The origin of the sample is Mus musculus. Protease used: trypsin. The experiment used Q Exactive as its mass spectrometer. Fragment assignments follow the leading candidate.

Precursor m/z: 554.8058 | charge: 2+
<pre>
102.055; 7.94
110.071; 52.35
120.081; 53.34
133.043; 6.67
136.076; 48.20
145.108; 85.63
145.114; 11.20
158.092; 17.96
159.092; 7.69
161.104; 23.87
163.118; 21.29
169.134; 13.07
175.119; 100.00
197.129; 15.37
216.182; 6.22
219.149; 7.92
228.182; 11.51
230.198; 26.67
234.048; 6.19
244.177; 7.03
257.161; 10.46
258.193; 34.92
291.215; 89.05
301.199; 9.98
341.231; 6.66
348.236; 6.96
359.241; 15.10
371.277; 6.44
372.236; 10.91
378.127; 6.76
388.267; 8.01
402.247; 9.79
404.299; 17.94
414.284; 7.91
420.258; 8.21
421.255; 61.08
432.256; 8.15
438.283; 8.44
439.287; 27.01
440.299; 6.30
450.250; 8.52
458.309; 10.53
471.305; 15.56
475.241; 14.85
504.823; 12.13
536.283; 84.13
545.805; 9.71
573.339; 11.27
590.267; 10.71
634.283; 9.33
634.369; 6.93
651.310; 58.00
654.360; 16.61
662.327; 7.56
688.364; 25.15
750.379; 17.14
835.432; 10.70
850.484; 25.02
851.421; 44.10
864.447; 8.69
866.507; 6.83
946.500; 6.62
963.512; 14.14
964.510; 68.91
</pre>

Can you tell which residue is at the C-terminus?
Arginine (R)

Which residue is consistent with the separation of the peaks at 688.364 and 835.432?
Subtraction gives 147.068, which matches the residue mass of phenylalanine (F) (147.068).

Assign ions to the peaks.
{"120.081": "imm F", "145.108": "tag ion", "158.092": "y1-NH3", "175.119": "y1", "230.198": "a1", "257.161": "y2-NH3", "258.193": "b1", "341.231": "b2-H2O", "359.241": "b2", "378.127": "int N[+0.9840]DF", "421.255": "y3", "440.299": "b3-H2O", "458.309": "b3", "536.283": "y4", "545.805": "p-H2O 2+", "573.339": "b4", "634.283": "y5-NH3", "651.310": "y5", "688.364": "b5", "750.379": "y6", "835.432": "b6", "851.421": "y7"}

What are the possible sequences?
1. [+144.1021]-LTVN[+0.9840]DFVR [90%]

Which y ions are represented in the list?
y1, y3, y4, y5, y6 and y7.

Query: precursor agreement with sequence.
The deviation from the calculated m/z of 554.8096 is -6.8 ppm.

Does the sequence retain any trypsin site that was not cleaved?
It has none.

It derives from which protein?
Electrogenic aspartate/glutamate antiporter SLC25A12, mitochondrial (Slc25a12, Q8BH59), residues 407 to 414 (other genes whose proteins hold it: 1).